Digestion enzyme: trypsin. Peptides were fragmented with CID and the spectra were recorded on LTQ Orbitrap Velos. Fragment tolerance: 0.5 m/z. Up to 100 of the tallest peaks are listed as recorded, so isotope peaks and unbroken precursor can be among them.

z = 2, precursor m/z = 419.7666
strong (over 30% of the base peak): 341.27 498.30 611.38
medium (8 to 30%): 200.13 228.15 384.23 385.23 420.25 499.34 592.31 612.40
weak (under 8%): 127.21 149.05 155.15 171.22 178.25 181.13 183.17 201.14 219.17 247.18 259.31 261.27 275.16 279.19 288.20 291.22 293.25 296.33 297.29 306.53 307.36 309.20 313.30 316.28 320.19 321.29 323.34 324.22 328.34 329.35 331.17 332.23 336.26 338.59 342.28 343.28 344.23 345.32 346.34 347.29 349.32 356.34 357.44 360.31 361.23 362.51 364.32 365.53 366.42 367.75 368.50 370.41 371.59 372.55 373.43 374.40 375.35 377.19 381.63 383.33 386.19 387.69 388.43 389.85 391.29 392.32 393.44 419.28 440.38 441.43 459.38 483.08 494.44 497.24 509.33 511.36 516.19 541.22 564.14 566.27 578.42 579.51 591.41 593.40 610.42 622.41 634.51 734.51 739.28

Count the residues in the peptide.
Number of residues: 7.

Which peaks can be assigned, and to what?
181.13 (y1) | 498.30 (y4) | 611.38 (y5) | 228.15 (b2) | 341.27 (b3) | 440.38 (b4) | 511.36 (b5) | 324.22 (b3-NH3) | 200.13 (a2) | 313.30 (a3) | 441.43 (b4 13C) | 499.34 (y4 13C) | 612.40 (y5 13C)

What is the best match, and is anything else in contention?
NLLVAFR[Label:13C(6)]
Confidence: very strong

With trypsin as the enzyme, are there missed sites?
Count: 0.